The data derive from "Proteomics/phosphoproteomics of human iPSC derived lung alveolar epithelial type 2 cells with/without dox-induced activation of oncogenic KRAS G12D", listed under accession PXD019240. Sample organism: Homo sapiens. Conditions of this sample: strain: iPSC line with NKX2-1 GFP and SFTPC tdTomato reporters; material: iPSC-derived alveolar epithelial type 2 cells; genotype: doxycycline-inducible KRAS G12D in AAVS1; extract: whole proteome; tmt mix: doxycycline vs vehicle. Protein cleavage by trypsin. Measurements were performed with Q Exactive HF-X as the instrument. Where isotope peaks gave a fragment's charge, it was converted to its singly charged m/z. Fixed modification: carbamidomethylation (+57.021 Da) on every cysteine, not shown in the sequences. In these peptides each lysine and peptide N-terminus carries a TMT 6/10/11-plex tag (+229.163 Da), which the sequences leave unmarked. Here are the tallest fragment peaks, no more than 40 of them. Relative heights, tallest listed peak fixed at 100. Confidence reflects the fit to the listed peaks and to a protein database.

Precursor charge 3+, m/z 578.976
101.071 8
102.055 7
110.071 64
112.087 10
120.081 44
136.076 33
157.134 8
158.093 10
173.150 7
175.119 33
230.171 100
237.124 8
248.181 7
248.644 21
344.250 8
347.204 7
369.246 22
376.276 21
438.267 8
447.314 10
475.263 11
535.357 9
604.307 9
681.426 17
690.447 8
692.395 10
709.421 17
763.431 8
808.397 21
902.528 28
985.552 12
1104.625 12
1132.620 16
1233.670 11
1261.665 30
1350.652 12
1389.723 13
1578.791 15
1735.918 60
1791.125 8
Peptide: RPPEAFGFEQATR
P(correct): 99%
Lower-ranked matches: nothing close
Modified residues: only the fixed ones | Formula: C75[13C]4H120N21[15N]O22 | Calculated monoisotopic mass: 1733.9052 Da | Explained intensity: 41% | Backbone bonds with an ion: 6 of 12 | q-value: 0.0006 | Order not fixed by the main ion series: R1-E4, A5-F6, G7-F8, A11-T12
Fragment annotation:
| m/z | ion |
|---|---|
| 101.071 | Imm-Q |
| 102.055 | Imm-E |
| 112.087 | Imm-R-NH3 |
| 120.081 | Imm-F |
| 158.093 | y1-NH3 |
| 175.119 | y1 |
| 230.171 | intact tag |
| 347.204 | y3 |
| 475.263 | y4 |
| 604.307 | y5 |
| 681.426 | a4 |
| 692.395 | b4-NH3 |
| 709.421 | b4 |
| 763.431 | b5-NH3 |
| 808.397 | y7 |